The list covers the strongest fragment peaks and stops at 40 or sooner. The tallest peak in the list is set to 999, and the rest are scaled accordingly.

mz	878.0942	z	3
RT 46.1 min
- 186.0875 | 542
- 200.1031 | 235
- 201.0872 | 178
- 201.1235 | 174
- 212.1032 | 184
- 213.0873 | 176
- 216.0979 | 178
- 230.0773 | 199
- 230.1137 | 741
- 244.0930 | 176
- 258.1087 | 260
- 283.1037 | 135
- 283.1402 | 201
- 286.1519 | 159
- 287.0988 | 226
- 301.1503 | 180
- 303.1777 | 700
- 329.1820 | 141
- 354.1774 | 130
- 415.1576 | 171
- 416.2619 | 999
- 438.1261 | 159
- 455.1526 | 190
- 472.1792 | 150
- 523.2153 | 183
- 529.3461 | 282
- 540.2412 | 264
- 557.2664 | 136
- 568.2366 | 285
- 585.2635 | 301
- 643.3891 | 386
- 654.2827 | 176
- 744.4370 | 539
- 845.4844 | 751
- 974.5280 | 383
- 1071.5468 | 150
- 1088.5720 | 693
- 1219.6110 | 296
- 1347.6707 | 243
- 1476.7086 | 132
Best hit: NANDGISIAQTAEGAMNETTNILQR, very high
Elemental formula: C106H178N34O42S
Bonds covered: 15 of 24
Annotated peaks:
- 186.0875 | 542 b2+
- 200.1031 | 235 internal AQ
- 201.0872 | 178 internal AE
- 201.1235 | 174 internal IS
- 212.1032 | 184 internal QT-H2O
- 213.0873 | 176 unassigned
- 216.0979 | 178 internal TN
- 230.0773 | 199 internal ND
- 230.1137 | 741 internal QT
- 244.0930 | 176 internal NE
- 258.1087 | 260 internal AEG
- 283.1037 | 135 b3-NH3+
- 283.1402 | 201 internal AQT-H2O
- 286.1519 | 159 y2-NH3+
- 287.0988 | 226 internal NDG
- 301.1503 | 180 internal AQT
- 303.1777 | 700 y2+
- 329.1820 | 141 internal TNI
- 354.1774 | 130 unassigned
- 415.1576 | 171 b4+
- 416.2619 | 999 y3+
- 438.1261 | 159 unassigned
- 455.1526 | 190 b5-NH3+
- 472.1792 | 150 b5+
- 523.2153 | 183 unassigned
- 529.3461 | 282 y4+
- 540.2412 | 264 unassigned
- 557.2664 | 136 a6+
- 568.2366 | 285 b6-NH3+
- 585.2635 | 301 b6+
- 643.3891 | 386 y5+
- 654.2827 | 176 b7-H2O+
- 744.4370 | 539 y6+
- 845.4844 | 751 y7+
- 974.5280 | 383 y8+
- 1071.5468 | 150 y9-NH3+
- 1088.5720 | 693 y9+
- 1219.6110 | 296 y10+
- 1347.6707 | 243 y12+
- 1476.7086 | 132 y13+

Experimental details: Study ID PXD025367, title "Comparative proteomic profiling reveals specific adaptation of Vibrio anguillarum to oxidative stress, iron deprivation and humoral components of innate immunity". Sampled organism(s): Vibrio anguillarum. Peptides were generated by digestion with trypsin. Spectra from Q Exactive, fragmentation method HCD.